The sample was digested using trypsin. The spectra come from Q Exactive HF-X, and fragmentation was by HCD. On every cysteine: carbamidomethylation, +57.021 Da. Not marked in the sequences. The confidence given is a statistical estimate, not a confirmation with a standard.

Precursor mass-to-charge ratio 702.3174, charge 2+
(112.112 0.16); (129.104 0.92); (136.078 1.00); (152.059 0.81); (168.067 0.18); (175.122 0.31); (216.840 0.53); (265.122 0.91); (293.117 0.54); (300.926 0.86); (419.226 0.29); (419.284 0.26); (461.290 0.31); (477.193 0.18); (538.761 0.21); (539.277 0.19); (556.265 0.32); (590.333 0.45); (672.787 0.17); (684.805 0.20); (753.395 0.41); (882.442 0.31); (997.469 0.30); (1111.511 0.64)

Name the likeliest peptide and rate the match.
YENDEYESAKR [very strong]

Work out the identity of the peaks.
136.078: immonium Y, 175.122: y1+, 265.122: a2+, 293.117: b2+, 461.290: y4+, 556.265: y9++, 590.333: y5+, 753.395: y6+, 882.442: y7+, 997.469: y8+, 1111.511: y9+

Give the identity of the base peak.
Peak at m/z 136.078, assigned immonium Y: the immonium ion of tyrosine.

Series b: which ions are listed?
b2.

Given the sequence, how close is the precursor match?
theoretical_mz=702.3073; error=+14.4 ppm.